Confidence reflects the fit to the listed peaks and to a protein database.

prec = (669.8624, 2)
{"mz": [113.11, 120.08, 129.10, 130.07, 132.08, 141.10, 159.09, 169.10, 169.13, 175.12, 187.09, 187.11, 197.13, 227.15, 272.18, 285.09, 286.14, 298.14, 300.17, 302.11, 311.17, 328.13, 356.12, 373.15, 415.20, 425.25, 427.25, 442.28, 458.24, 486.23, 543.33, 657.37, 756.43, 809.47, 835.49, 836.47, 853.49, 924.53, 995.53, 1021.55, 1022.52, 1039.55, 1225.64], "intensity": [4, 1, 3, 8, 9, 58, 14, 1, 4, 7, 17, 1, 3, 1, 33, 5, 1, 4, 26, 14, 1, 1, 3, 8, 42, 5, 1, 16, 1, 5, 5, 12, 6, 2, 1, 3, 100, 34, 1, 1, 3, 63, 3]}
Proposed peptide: LWDAPVNTPGLR - secure, 99%
Molecular formula: C61H95N17O17
Error: +0.8 ppm
Bonds covered: 9 of 11
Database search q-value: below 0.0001
Ion assignments:
ion	m/z
int(AP-CO)	141.10
W immonium	159.09
int(AP)	169.10
int(PV-CO)	169.13
y1+	175.12
int(PV)	197.13
a2+	272.18
b2+	300.17
int(WD)	302.11
int(PVN)	311.17
int(WDA)	373.15
b3+	415.20
y4-NH3+	425.25
y8++	427.25
y4+	442.28
a4+	458.24
b4+	486.23
y5+	543.33
y6+	657.37
y7+	756.43
y8-NH3+	836.47
y8+	853.49
y9+	924.53
y10-H2O+	1021.55
y10-NH3+	1022.52
y10+	1039.55
y11+	1225.64

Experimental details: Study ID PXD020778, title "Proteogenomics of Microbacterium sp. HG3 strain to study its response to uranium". The sample was sourced from Microbacterium sp. Conditions of this sample: strain: HG3. The peptides result from digestion with trypsin. MS used: Q Exactive HF.